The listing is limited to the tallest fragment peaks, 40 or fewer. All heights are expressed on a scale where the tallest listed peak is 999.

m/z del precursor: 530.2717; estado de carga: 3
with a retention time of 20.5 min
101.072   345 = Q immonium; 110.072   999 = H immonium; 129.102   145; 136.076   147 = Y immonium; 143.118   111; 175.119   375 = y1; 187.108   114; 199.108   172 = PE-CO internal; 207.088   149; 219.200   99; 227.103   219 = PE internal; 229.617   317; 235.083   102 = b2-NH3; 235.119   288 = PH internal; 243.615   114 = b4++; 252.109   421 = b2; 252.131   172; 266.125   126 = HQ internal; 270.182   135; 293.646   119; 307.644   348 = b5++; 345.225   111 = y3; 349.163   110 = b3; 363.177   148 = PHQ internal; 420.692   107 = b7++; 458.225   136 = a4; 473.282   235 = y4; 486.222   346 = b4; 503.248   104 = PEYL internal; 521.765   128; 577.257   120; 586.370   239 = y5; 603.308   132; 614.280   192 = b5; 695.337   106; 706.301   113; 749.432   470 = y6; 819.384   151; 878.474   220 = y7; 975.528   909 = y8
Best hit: HNPHQPEYLQAVR (0.99)
Modifications: none; Elemental formula: C70H105N23O20; Precursor mass error: +1.7 ppm; Cleavages seen: 10 of 12; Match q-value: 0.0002; Precursor neutral mass: 1587.793 Da; Residues the ladder does not order: H1-N2, A11-V12

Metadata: Digestion: trypsin. The peptides were measured on Q Exactive.